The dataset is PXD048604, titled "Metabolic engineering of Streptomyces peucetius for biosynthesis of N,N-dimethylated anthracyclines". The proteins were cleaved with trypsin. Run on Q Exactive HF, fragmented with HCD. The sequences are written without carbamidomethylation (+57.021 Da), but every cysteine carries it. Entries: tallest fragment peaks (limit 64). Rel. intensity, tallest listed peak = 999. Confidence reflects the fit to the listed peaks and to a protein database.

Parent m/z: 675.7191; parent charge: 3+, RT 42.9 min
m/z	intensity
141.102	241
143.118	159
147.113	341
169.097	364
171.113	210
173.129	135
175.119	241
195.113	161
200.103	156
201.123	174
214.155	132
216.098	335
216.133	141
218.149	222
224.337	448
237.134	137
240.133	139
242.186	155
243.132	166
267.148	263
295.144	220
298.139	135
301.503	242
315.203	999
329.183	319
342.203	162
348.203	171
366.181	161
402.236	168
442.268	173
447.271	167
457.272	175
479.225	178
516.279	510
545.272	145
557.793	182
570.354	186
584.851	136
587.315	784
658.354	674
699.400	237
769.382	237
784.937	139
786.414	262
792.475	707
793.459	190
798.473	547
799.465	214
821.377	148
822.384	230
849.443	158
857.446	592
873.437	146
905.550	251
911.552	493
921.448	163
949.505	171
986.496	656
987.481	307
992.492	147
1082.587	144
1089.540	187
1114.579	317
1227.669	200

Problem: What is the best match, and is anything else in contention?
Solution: KSQLIEVIKEAQAAGGSPAK [99%]

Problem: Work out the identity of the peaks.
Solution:
- int(PA-28), 141.102
- y1, 147.113
- int(PA), 169.097
- int(AQ), 200.103
- y2-17, 201.123
- int(SQ), 216.098
- b2, 216.133
- y2, 218.149
- int(IK), 242.186
- int(IE), 243.132
- y3, 315.203
- int(SQL), 329.183
- int(IEV), 342.203
- y4, 402.236
- int(SQLI), 442.268
- b8-18^2, 447.271
- b4, 457.272
- y6, 516.279
- y12^2, 557.793
- b5, 570.354
- b10^2, 584.851
- y7, 587.315
- y8, 658.354
- b6, 699.400
- y9-17, 769.382
- y16^2, 784.937
- y9, 786.414
- b7, 798.473
- y10, 857.446
- b8, 911.552
- y11, 986.496
- y12, 1114.579
- y13, 1227.669